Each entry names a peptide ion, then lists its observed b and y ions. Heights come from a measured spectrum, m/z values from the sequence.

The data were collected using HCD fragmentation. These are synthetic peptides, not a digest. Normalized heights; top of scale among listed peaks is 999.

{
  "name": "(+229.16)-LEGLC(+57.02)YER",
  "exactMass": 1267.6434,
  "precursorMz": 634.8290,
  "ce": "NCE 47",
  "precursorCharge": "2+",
  "peaks": [[175.119, 999, "y1"], [529.318, 579, "b3"], [343.254, 290, "b1"], [472.297, 260, "b2"], [642.402, 260, "b4"], [797.361, 110, "y6"], [304.162, 80, "y2"], [467.225, 70, "y3"], [802.433, 70, "b5"], [627.255, 30, "y4"], [926.404, 30, "y7"], [740.340, 10, "y5"]]
}

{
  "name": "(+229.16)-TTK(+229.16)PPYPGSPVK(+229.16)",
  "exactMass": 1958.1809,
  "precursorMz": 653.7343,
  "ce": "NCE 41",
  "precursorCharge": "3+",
  "peaks": [[813.503, 999, "y6"], [572.397, 729, "y3"], [376.276, 579, "y1"], [395.265, 569, "b3^2"], [573.850, 410, "b6^2"], [1170.672, 300, "y9"], [789.523, 280, "b3"], [443.792, 240, "b4^2"], [716.450, 240, "y5"], [585.840, 200, "y9^2"], [659.429, 200, "y4"], [432.266, 170, "b2"], [1073.619, 140, "y8"], [331.218, 130, "b1"], [475.344, 120, "y2"], [976.567, 110, "y7"], [694.403, 100, "b9^2"], [1146.692, 90, "b6"], [650.887, 80, "b8^2"], [286.702, 60, "y3^2"], [407.255, 40, "y6^2"], [492.318, 40, "b5^2"], [330.218, 20, "y4^2"], [764.469, 20, "y10^2"]]
}

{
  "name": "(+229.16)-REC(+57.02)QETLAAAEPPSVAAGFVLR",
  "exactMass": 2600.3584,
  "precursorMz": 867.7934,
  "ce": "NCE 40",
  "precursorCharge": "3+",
  "peaks": [[609.311, 999, "b8^2"], [1113.641, 949, "y11"], [573.792, 739, "b7^2"], [1016.589, 689, "y10"], [517.250, 609, "b6^2"], [644.829, 549, "b9^2"], [733.436, 390, "y7"], [919.536, 390, "y9"], [466.727, 280, "b5^2"], [175.119, 260, "y1"], [662.398, 220, "y6"], [832.504, 210, "y8"], [557.324, 200, "y11^2"], [680.348, 160, "b10^2"], [591.361, 150, "y5"], [1033.493, 140, "b6"], [1217.615, 110, "b8"], [1488.731, 110, "b11"], [932.446, 100, "b5"], [1288.652, 100, "b9"], [1146.578, 80, "b7"], [1242.684, 80, "y12"], [1313.721, 80, "y13"], [744.869, 70, "b11^2"], [1359.689, 70, "b10"], [386.271, 60, "b1"], [288.203, 50, "y2"], [1384.758, 50, "y14"], [402.205, 40, "b4^2"], [515.314, 40, "b2"], [338.176, 30, "b3^2"], [387.271, 30, "y3"], [508.798, 30, "y10^2"], [534.340, 30, "y4"], [803.403, 30, "b4"], [1157.589, 30, "b20^2"], [675.345, 20, "b3"], [728.401, 20, "y15^2"], [793.396, 20, "b12^2"], [1455.795, 20, "y15"]]
}

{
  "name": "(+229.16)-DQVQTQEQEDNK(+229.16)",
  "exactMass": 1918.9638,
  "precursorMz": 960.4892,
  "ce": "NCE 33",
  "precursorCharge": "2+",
  "peaks": [[490.319, 999, "y2"], [345.197, 589, "b1"], [572.324, 460, "b3"], [473.256, 420, "b2"], [700.383, 420, "b4"], [1220.596, 280, "y8"], [1430.660, 250, "b10"], [929.489, 240, "b6"], [1058.532, 210, "b7"], [376.276, 190, "y1"], [862.447, 190, "y5"], [1348.654, 190, "y9"], [991.489, 180, "y6"], [801.430, 170, "b5"], [605.346, 160, "y3"], [734.388, 160, "y4"], [1119.548, 120, "y7"], [1186.590, 80, "b8"], [1447.723, 70, "y10"], [1315.633, 60, "b9"], [1544.703, 60, "b11"]]
}

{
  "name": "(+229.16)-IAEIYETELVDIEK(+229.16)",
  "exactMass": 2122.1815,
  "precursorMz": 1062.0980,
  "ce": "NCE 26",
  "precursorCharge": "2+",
  "peaks": [[618.402, 999, "y3"], [656.418, 679, "b4"], [376.276, 569, "y1"], [543.334, 559, "b3"], [733.429, 559, "y4"], [343.254, 509, "b1"], [948.524, 350, "b6"], [505.318, 320, "y2"], [832.498, 300, "y5"], [819.481, 270, "b5"], [414.291, 250, "b2"], [945.582, 250, "y6"], [1175.672, 230, "y8"], [1178.614, 170, "b8"], [1074.624, 160, "y7"], [1505.794, 160, "b11"], [1049.572, 150, "b7"], [1304.715, 140, "y9"], [1390.767, 140, "b10"], [1467.778, 140, "y10"], [1291.698, 120, "b9"], [1580.862, 60, "y11"], [1780.942, 30, "y13"]]
}

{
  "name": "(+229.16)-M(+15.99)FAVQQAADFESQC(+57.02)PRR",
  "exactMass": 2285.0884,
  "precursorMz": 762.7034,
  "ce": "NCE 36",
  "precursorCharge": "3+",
  "peaks": [[540.256, 999, "y8^2"], [175.119, 586, "y1"], [402.201, 344, "y6^2"], [694.380, 241, "b4"], [955.452, 241, "y16^2"], [595.311, 207, "b3"], [822.438, 138, "b5"], [1079.505, 138, "y8"], [803.394, 103, "y6"], [881.918, 103, "y15^2"], [214.640, 69, "y3^2"], [377.206, 69, "b1"], [428.273, 69, "y3"], [524.274, 69, "b2"], [597.770, 69, "y9^2"], [846.400, 69, "y14^2"], [1194.532, 69, "y9"], [1207.598, 69, "b9"], [1265.569, 69, "y10"], [358.685, 34, "y5^2"], [466.722, 34, "y7^2"], [633.288, 34, "y10^2"], [668.807, 34, "y11^2"], [796.865, 34, "y13^2"], [932.437, 34, "y7"], [950.497, 34, "b6"], [1336.606, 34, "y11"]]
}

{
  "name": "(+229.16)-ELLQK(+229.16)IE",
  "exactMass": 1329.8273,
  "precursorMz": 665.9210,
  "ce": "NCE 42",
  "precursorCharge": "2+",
  "peaks": [[359.213, 999, "b1"], [472.297, 869, "b2"], [585.381, 589, "b3"], [713.440, 450, "b4"], [535.852, 390, "b5^2"], [746.461, 280, "y4"], [618.402, 270, "y3"], [859.545, 240, "y5"], [972.629, 220, "y6"], [592.394, 110, "b6^2"]]
}

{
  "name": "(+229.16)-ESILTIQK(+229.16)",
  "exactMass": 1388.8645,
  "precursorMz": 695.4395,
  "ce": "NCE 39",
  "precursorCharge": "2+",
  "peaks": [[446.245, 999, "b2"], [559.329, 919, "b3"], [504.334, 889, "y2"], [672.413, 849, "b4"], [376.276, 809, "y1"], [359.213, 769, "b1"], [773.461, 739, "b5"], [718.466, 729, "y4"], [617.418, 490, "y3"], [831.550, 490, "y5"], [886.545, 230, "b6"], [1031.666, 220, "y7"], [1014.603, 170, "b7"], [944.634, 110, "y6"]]
}

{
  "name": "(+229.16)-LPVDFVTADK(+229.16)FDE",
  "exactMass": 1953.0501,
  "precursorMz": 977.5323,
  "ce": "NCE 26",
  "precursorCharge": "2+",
  "peaks": [[343.254, 999, "b1"], [654.402, 440, "b4"], [904.006, 310, "b12^2"], [767.414, 230, "y4"], [1300.662, 140, "y9"], [1611.810, 110, "y12"], [806.409, 100, "y12^2"], [1187.651, 100, "b9"], [772.958, 70, "b10^2"], [1054.525, 70, "y7"], [846.492, 60, "b11^2"], [882.441, 60, "y5"], [900.539, 60, "b6"], [539.375, 50, "b3"], [1153.594, 50, "y8"], [801.471, 40, "b5"], [953.478, 30, "y6"], [1001.587, 30, "b7"], [1415.689, 30, "y10"], [440.307, 20, "b2"]]
}

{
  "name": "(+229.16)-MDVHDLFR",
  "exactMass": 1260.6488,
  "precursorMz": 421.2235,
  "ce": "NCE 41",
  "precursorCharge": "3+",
  "peaks": [[476.238, 999, "b2"], [550.298, 260, "y4"], [175.119, 240, "y1"], [435.271, 230, "y3"], [361.211, 130, "b1"], [575.306, 100, "b3"], [344.182, 90, "y5^2"], [322.187, 70, "y2"], [414.200, 30, "b5^2"], [687.357, 30, "y5"], [356.686, 10, "b4^2"]]
}

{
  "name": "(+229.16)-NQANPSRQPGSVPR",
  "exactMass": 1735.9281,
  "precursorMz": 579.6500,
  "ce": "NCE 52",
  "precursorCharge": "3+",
  "peaks": [[472.272, 999, "b2"], [344.213, 785, "b1"], [175.119, 725, "y1"], [272.172, 666, "y2"], [612.346, 595, "y6"], [657.352, 595, "b4"], [543.309, 547, "b3"], [499.272, 131, "b7^2"], [640.339, 119, "b10^2"], [371.240, 95, "y3"], [740.405, 83, "y7"], [458.272, 59, "y4"], [563.302, 48, "b8^2"], [841.437, 48, "b6"], [306.677, 36, "y6^2"], [540.799, 36, "y10^2"], [683.855, 24, "b11^2"], [754.405, 24, "b5"], [611.828, 12, "b9^2"], [997.538, 12, "b7"]]
}

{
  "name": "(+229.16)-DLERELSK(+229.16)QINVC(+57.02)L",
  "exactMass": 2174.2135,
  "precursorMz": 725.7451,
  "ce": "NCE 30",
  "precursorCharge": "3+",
  "peaks": [[292.133, 999, "y2"], [345.197, 666, "b1"], [893.017, 666, "b11^2"], [779.454, 333, "b9^2"]]
}